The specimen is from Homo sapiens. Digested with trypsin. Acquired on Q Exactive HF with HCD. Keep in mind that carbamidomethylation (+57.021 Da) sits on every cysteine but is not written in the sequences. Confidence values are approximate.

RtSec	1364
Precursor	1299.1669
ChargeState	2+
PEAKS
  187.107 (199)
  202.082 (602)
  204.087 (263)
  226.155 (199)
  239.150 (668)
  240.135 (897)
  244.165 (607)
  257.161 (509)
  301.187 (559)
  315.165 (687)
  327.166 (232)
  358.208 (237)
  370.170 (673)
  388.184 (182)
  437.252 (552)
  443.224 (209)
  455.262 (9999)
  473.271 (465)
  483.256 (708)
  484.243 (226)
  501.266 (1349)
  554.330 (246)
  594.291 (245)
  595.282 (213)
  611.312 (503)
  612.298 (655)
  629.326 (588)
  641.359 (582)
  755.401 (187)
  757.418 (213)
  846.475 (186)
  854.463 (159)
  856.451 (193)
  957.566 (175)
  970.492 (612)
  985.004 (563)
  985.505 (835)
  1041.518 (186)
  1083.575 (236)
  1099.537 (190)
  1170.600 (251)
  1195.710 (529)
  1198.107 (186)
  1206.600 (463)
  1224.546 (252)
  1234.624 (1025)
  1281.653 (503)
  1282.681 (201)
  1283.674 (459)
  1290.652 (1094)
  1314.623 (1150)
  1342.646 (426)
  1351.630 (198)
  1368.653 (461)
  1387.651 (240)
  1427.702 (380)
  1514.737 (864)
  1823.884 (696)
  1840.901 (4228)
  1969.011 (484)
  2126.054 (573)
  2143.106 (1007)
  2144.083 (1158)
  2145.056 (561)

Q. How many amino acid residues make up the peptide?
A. A total of 25 residues.

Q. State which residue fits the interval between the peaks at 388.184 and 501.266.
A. The two peaks differ by 113.082; this matches leucine or isoleucine (L/I), residue mass 113.084.

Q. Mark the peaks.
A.
455.262 → y5
1840.901 → y18
501.266 → b5
1314.623 → y13
1290.652 → parent-NH3²⁺
1514.737 → y15
985.505 → y19²⁺+i
483.256 → b5-H2O
1823.884 → y18-NH3
315.165 → int(SNL)
370.170 → b4-H2O
612.298 → b6-NH3
970.492 → y10
244.165 → y2
202.082 → int(SN)
629.326 → b6
641.359 → y7
2126.054 → b20-NH3
985.004 → y19²⁺
301.187 → y3
257.161 → int(QK)
611.312 → b6-H2O
1969.011 → y19
473.271 → a5
1283.674 → b12
1427.702 → y14
1170.600 → b11
554.330 → y6
358.208 → y4
1083.575 → b10
327.166 → int(PTQ)
484.243 → b5-NH3
757.418 → b7
443.224 → int(SNLQ)
187.107 → b2
226.155 → y2-H2O
856.451 → y9
1099.537 → y11
755.401 → y8
388.184 → b4
854.463 → b8

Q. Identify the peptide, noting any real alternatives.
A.
- SVSNLQKPTQSISQENTNSVPGGPK (0.99)

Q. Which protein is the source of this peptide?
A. Protein PRRC2B (PRRC2B, Q5JSZ5), residues 118 to 142.

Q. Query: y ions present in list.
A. y2, y3, y4, y5, y6, y7, y8, y9, y10, y11, y13, y14, y15, y18 and y19.